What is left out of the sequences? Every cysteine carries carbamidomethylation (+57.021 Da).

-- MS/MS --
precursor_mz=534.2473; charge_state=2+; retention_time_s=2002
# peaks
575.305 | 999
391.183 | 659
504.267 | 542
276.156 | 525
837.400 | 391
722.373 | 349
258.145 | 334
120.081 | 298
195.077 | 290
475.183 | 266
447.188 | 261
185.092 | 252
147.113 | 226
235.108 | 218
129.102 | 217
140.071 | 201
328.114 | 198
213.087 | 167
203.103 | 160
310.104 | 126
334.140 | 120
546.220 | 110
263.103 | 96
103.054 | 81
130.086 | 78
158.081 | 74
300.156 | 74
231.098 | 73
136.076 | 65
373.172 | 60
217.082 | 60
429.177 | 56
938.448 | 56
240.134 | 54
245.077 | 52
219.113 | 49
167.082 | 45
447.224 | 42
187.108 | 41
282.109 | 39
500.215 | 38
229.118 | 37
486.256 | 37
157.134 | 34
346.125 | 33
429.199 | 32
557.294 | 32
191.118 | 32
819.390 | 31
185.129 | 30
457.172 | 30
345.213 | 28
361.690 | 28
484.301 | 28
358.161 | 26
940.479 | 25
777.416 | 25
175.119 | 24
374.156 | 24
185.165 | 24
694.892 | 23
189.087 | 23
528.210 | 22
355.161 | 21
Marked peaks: 120.081 = imm(F), 129.102 = y1-18, 130.086 = y1-17, 147.113 = y1, 157.134 = int AI-28, 185.129 = int AI, 189.087 = int TD-28, 191.118 = int FA-28, 203.103 = a2, 213.087 = b2-18, 217.082 = int TD, 219.113 = int FA, 229.118 = int ID, 231.098 = b2, 235.108 = int DF-28, 245.077 = int DE, 258.145 = y2-18, 263.103 = int DF, 276.156 = y2, 300.156 = int AID, 328.114 = b3-18, 334.140 = int DFA, 346.125 = b3, 358.161 = int IDE, 361.690 = y6^2, 373.172 = y3-18, 374.156 = y3-17, 391.183 = y3, 429.199 = int AIDE, 447.224 = int DFAI, 475.183 = b4-18, 486.256 = y4-18, 504.267 = y4, 546.220 = b5-18, 557.294 = y5-18, 575.305 = y5, 722.373 = y6, 819.390 = y7-18, 837.400 = y7, 938.448 = y8
Candidate peptides:
1. ETDFAIDEK - near certain, 99%
Elemental formula: C46H70N10O19
Mass error: -1.7 ppm
Intensity explained: 78%
Backbone bonds with an ion: 8 of 8
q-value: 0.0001
Source protein: Protein translocase subunit SecA (secA, A0AA86DZV2)

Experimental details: Species listed for the study: Sulfurospirillum multivorans and Sulfurospirillum cavolei NBRC 109482. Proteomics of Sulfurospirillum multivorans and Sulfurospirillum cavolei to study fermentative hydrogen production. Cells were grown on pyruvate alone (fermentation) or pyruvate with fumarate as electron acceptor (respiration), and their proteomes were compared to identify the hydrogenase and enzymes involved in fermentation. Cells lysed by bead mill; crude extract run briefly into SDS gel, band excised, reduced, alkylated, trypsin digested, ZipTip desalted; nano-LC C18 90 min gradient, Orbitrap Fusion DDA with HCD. Recorded for this sample: material: cells; extract: crude extract, short SDS gel cleanup. Enzyme used for proteolysis: trypsin. Peptides were fragmented with HCD and the spectra were recorded on Orbitrap Fusion.